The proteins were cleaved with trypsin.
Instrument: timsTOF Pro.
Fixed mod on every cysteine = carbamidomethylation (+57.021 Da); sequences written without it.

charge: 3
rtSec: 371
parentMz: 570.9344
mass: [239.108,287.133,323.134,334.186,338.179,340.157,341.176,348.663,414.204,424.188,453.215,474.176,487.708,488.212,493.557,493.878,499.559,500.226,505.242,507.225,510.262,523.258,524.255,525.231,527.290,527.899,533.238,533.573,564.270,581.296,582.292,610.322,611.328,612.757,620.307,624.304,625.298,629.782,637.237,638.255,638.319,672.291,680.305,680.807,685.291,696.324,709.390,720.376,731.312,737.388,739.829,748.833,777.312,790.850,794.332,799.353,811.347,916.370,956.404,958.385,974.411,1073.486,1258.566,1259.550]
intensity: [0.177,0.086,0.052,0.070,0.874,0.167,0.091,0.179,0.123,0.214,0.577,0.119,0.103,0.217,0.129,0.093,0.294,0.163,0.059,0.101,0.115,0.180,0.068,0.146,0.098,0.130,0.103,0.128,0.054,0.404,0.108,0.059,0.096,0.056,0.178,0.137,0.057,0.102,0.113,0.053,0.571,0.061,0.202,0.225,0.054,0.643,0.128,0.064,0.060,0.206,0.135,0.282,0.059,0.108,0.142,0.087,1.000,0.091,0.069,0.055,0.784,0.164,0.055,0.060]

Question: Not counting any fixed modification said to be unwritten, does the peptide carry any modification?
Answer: No, none to report.

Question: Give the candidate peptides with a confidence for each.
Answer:
1) ITHTGQVYDDKDYR (confident, 99%)

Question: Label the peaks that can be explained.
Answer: 338.18 -> y2, 581.30 -> y4, 696.32 -> y5, 348.66 -> y5 2+, 811.35 -> y6, 974.41 -> y7, 487.71 -> y7 2+, 1073.49 -> y8, 1258.57 -> y10, 629.78 -> y10 2+, 680.31 -> y11 2+, 748.83 -> y12 2+, 499.56 -> y12 3+, 799.35 -> y13 2+, 533.24 -> y13 3+, 510.26 -> b5, 638.32 -> b6, 737.39 -> b7, 564.27 -> y4-NH3, 340.16 -> y5-NH3 2+, 794.33 -> y6-NH3, 956.40 -> y7-H2O, 739.83 -> y12-H2O 2+, 790.85 -> y13-NH3 2+, 334.19 -> b3-H2O, 620.31 -> b6-H2O, 610.32 -> a6, 709.39 -> a7, 287.13 -> int(TGQ), 424.19 -> int(HTGQ), 474.18 -> int(DDKD), 533.57 -> y13 3+ M+1, 680.81 -> y11 2+ M+1